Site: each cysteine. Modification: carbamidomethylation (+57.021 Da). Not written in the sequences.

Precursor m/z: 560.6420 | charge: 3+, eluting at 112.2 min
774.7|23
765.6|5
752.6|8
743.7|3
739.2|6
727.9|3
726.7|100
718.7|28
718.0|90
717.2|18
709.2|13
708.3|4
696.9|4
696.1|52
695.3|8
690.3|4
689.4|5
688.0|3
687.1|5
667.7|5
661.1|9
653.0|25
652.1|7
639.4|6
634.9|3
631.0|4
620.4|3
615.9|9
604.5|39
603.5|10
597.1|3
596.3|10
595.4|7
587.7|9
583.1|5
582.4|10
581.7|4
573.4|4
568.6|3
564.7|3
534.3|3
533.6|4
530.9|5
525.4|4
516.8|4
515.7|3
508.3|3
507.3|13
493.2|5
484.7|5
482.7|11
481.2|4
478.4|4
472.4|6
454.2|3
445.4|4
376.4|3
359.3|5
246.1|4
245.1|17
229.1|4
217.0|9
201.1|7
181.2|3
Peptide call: DIFIDLTNKLGFQR, high, 99%
Calculated monoisotopic mass: 1678.9043 Da
Precursor mass error: -0.1 ppm
Explained intensity: 33%
Protein: 1,3-beta-glucan synthase component bgs4 (bgs4, O74475)
Position in protein: 211-224
Residues the ladder does not order: D1-I2, T7-K9, F12-R14
Peaks accounted for:
507.3: y4
620.4: y5
482.7: y8++
596.3: y10++
653.0: y11++
726.7: y12++
229.1: b2
604.5: b5
615.9: b11++
603.5: y5-NH3
508.3: y4 isotope

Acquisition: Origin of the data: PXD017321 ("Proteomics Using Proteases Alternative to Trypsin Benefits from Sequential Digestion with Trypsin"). The sample was sourced from Schizosaccharomyces pombe OY26. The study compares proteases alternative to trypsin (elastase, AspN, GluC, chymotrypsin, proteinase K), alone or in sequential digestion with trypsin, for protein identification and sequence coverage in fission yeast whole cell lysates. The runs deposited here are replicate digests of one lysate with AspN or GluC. Conditions of this sample: strain: oy26; material: whole cell lysate; extract: in-gel digest with AspN. Cleavage enzyme: Asp-N. Instrument used: LTQ Orbitrap Elite. Fragmentation used: CID. The fragment scans are low resolution (about ±0.5 m/z).